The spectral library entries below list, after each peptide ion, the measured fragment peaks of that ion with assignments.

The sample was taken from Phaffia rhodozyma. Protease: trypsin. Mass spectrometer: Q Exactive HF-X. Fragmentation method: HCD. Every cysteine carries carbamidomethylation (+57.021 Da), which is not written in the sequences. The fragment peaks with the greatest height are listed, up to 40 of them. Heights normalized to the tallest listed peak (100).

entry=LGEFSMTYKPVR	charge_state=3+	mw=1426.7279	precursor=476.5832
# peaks
110.072 | 26.2
120.081 | 100.0 <immonium F>
129.102 | 46.0
133.086 | 48.3
136.076 | 82.1 <immonium Y>
147.113 | 36.0
159.092 | 35.5
159.113 | 26.3
167.055 | 32.9
171.113 | 49.9 <b2>
173.128 | 90.1
175.119 | 93.4 <y1>
187.071 | 29.6
199.144 | 28.0
201.123 | 30.1
219.113 | 63.6
225.043 | 29.3
233.630 | 49.8
235.108 | 48.4
239.095 | 91.9
267.116 | 50.6
278.153 | 73.4
295.102 | 43.2
299.061 | 43.5
369.122 | 54.8
369.198 | 35.1
371.240 | 56.4 <y3>
466.252 | 81.1
491.263 | 44.0 <y8^2+>
564.797 | 60.3 <y9^2+>
616.864 | 27.5
626.397 | 66.4
657.829 | 74.0 <y11^2+>
662.398 | 47.6 <y5>
673.884 | 31.4
689.376 | 26.9
763.445 | 72.0 <y6>
802.454 | 30.3
894.485 | 29.0 <y7>
981.518 | 45.1 <y8>
//
Confidence in the match: secure, 99%